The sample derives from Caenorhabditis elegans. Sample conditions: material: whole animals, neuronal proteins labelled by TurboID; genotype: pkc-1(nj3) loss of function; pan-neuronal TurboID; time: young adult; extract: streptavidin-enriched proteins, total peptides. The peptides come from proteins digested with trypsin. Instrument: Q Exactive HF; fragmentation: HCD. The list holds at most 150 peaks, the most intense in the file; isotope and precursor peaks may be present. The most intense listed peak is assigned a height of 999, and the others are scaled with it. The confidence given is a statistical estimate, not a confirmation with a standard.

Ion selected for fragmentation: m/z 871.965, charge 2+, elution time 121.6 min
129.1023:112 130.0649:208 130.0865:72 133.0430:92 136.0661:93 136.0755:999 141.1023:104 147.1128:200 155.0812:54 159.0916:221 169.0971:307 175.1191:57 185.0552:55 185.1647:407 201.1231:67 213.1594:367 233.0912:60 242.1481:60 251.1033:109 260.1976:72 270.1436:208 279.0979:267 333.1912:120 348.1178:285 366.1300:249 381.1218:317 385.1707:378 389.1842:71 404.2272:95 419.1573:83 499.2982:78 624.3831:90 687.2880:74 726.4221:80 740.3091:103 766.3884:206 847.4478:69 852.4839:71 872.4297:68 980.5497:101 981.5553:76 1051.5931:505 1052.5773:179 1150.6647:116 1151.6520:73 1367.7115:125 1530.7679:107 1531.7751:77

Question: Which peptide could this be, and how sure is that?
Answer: LVYGC(cam)VAQEVNHLLK [very high, 99%]

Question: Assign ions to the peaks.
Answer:
y1-H2O	129.1023
y1-NH3	130.0865
Imm-C(cam)	133.0430
Imm-Y	136.0755
y1	147.1128
a2	185.1647
b2	213.1594
y2	260.1976
int. YGC(cam)	381.1218
y5	624.3831
y7	852.4839
y8	980.5497
y8 isotope	981.5553
y9	1051.5931
y10	1150.6647
y12	1367.7115
y13	1530.7679
y13 isotope	1531.7751

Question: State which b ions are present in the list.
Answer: b2.

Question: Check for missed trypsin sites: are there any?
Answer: Count: 0.

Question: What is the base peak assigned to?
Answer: The ion observed at m/z 136.0755 is Imm-Y. It represents the immonium ion of tyrosine.

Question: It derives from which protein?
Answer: Receptor-type tyrosine-protein phosphatase-like ida-1 (ida-1, G5EGJ5), residues 748 to 762.